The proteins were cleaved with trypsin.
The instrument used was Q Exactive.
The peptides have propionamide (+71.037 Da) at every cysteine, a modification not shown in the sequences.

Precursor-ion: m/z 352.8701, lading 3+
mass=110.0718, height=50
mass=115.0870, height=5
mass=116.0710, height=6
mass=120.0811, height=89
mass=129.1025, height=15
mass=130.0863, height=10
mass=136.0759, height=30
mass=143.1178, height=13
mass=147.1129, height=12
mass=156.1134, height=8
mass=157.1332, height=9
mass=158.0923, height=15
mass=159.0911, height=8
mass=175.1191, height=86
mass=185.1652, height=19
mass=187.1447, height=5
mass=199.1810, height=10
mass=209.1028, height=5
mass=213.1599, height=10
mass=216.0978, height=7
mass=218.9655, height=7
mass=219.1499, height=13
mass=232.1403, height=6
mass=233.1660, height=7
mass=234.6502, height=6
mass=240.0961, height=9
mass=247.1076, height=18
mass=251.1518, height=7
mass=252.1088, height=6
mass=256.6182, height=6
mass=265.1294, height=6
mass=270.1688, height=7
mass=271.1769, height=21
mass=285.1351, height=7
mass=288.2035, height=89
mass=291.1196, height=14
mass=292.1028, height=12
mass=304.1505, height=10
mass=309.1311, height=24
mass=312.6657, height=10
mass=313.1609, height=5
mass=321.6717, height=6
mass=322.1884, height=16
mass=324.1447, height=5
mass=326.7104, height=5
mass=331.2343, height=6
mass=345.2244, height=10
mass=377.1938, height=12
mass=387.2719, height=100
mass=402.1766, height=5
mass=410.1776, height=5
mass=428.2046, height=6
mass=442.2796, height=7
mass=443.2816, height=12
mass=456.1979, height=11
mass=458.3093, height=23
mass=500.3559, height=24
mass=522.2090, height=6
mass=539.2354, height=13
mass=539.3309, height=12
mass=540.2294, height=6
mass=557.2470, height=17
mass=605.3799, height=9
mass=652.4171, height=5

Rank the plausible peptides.
GNHFTLVLR [99%]

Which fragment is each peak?
immonium H 110.0718; immonium F 120.0811; y1-NH3+ 158.0923; y1+ 175.1191; int. LV-CO 185.1652; int. LV 213.1599; int. NH 252.1088; y2-NH3+ 271.1769; int. HF 285.1351; y2+ 288.2035; b3-H2O+ 291.1196; b3-NH3+ 292.1028; b3+ 309.1311; y3+ 387.2719; a4+ 428.2046; b4+ 456.1979; y4+ 500.3559; b5-H2O+ 539.2354; b5+ 557.2470

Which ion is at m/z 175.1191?
The peak at m/z 175.1191 is the ion y1+, which here means the last residue (R), charge 1+.

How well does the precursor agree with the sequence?
We calculate m/z 352.8698, so the error is +0.8 ppm.

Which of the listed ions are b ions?
b3, b4 and b5.

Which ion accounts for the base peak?
The signal at m/z 387.2719 corresponds to y3+, namely the last 3 residues (VLR), charge 1+.